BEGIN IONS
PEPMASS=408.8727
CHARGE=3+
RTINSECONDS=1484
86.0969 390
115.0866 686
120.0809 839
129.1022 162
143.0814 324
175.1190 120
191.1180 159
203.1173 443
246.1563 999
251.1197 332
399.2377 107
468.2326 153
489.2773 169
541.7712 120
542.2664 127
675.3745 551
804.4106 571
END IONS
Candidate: AAFMESVKDAR
Conf.: 0.99
Modifications: none | Formula: C52H85N15O17S | Calculated monoisotopic mass: 1223.5969 Da | Error: -0.5 ppm | Explained intensity: 73% | Bonds covered: 7 of 10 | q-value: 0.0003 | Precursor neutral mass: 1223.596 Da | Order not fixed by the main ion series: S6-V7, K8-D9
Ion assignments: 115.0866 (a2+), 120.0809 (imm F), 143.0814 (b2+), 175.1190 (y1+), 246.1563 (y2+), 468.2326 (y8++), 489.2773 (y4+), 541.7712 (y9++), 675.3745 (y6+), 804.4106 (y7+)

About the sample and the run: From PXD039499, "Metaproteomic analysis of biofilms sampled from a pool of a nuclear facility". Peptides were generated by digestion with trypsin. Spectra were acquired on Q Exactive HF.